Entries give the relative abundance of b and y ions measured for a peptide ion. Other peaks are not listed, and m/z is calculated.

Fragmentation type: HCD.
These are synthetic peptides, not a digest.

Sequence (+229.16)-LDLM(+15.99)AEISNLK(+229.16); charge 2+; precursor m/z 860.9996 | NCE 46
343.254   21 b(1)
376.276   26 y(1)
458.281   100 b(2)
489.360   12 y(2)
571.365   22 b(3)
603.403   9 y(3)
690.435   12 y(4)
718.401   2 b(4)
803.519   4 y(5)
918.480   1 b(6)
932.561   2 y(6)
1003.599   2 y(7)

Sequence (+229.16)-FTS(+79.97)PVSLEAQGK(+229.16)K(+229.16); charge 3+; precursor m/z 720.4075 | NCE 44
367.270   2 y(2) 2+
376.276   85 y(1)
377.239   100 b(1)
395.781   10 y(3) 2+
459.810   8 y(4) 2+
478.286   34 b(2)
495.329   21 y(5) 2+
559.850   7 y(6) 2+
616.392   6 y(7) 2+
659.908   10 y(8) 2+
757.969   5 y(10) 2+
790.555   24 y(3)
918.614   9 y(4)
989.651   14 y(5)
1118.693   9 y(6)
1231.777   4 y(7)
1318.809   5 y(8)
1417.878   3 y(9)

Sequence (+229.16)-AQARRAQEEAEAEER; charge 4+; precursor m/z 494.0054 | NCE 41
175.119   100 y(1)
271.507   8 b(5) 3+
301.207   11 b(1)
304.162   76 y(2)
328.706   4 b(4) 2+
380.886   11 b(8) 3+
423.900   30 b(9) 3+
429.266   12 b(2)
433.204   20 y(3)
442.275   20 b(6) 2+
447.579   11 b(10) 3+
490.593   44 b(11) 3+
500.303   6 b(3)
504.241   51 y(4)
514.273   18 b(12) 3+
557.287   36 b(13) 3+
570.825   5 b(8) 2+
600.301   12 b(14) 3+
633.284   34 y(5)
635.347   9 b(9) 2+
659.305   6 y(11) 2+
704.321   24 y(6)
735.387   27 b(11) 2+
770.905   4 b(12) 2+
833.364   9 y(7)

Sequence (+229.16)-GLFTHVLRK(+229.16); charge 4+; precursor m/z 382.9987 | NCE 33
266.692   2 y(2) 2+
287.192   34 b(1)
294.534   31 y(5) 3+
323.234   17 y(3) 2+
328.217   6 y(6) 3+
372.768   82 y(4) 2+
376.276   12 y(1)
377.240   2 y(7) 3+
385.240   10 b(8) 3+
393.229   6 b(5) 2+
400.276   100 b(2)
441.298   99 y(5) 2+
491.822   53 y(6) 2+
547.344   35 b(3)
565.356   11 y(7) 2+
621.898   1 y(8) 2+
648.392   12 b(4)

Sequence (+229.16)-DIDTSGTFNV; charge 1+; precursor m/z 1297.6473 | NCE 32
232.129   2 y(2)
345.197   48 b(1)
379.198   1 y(3)
458.281   26 b(2)
573.308   100 b(3)
674.356   27 b(4)
725.346   1 y(7)
761.388   28 b(5)
818.409   27 b(6)
919.457   35 b(7)
1066.525   17 b(8)
1180.568   20 b(9)

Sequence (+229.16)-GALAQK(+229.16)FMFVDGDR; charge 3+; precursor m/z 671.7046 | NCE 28
120.081   2 immonium F
175.119   53 y(1)
287.192   2 b(1)
347.167   100 y(3)
358.229   4 b(2)
462.194   3 y(4)
471.313   4 b(3)
514.337   14 b(6) 2+
542.350   3 b(4)
561.263   2 y(5)
587.871   13 b(7) 2+
653.391   17 b(8) 2+
708.331   2 y(6)
726.926   10 b(9) 2+
736.382   1 y(10) 2+
771.900   2 y(11) 2+
776.460   6 b(10) 2+
828.443   2 y(12) 2+
833.973   64 b(11) 2+
839.372   2 y(7)
862.484   2 b(12) 2+
863.961   1 y(13) 2+
919.997   30 b(13) 2+
986.440   1 y(8)

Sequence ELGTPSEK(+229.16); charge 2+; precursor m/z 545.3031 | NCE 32
243.134   7 b(2)
300.155   5 b(3)
345.205   49 y(4) 2+
376.276   10 y(1)
395.729   3 y(5) 2+
401.203   4 b(4)
505.318   9 y(2)
592.350   13 y(3)
689.403   100 y(4)
847.472   14 y(6)

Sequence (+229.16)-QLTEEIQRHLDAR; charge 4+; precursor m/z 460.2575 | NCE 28
175.119   19 y(1)
237.637   2 y(4) 2+
246.156   100 y(2)
306.167   2 y(5) 2+
336.861   6 y(8) 3+
358.229   96 b(1)
361.183   11 y(3)
379.876   3 y(9) 3+
384.217   3 y(6) 2+
422.890   1 y(10) 3+
448.246   20 y(7) 2+
456.572   3 y(11) 3+
471.313   54 b(2)
474.267   6 y(4)
504.789   34 y(8) 2+
531.625   2 b(11) 3+
569.310   45 y(9) 2+
572.361   20 b(3)
611.326   8 y(5)
614.348   5 b(8) 2+
633.831   56 y(10) 2+
682.878   4 b(9) 2+
684.355   21 y(11) 2+
701.403   15 b(4)
739.420   2 b(10) 2+
740.897   2 y(12) 2+
830.446   12 b(5)

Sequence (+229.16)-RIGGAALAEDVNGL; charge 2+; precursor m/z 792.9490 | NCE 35
132.102   1 y(1)
189.123   3 y(2)
303.166   3 y(3)
386.271   2 b(1)
434.782   8 b(7) 2+
470.301   9 b(8) 2+
534.822   12 b(9) 2+
592.335   100 b(10) 2+
641.869   8 b(11) 2+
684.435   1 b(5)
698.891   10 b(12) 2+
755.473   3 b(6)
868.557   4 b(7)
939.594   3 b(8)
1068.636   3 b(9)
1183.663   17 b(10)
1282.732   1 b(11)

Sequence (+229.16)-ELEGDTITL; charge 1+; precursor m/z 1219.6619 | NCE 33
233.150   1 y(2)
359.213   45 b(1)
472.297   26 b(2)
601.339   42 b(3)
658.361   12 b(4)
773.388   100 b(5)
874.436   56 b(6)
987.520   32 b(7)
1088.567   16 b(8)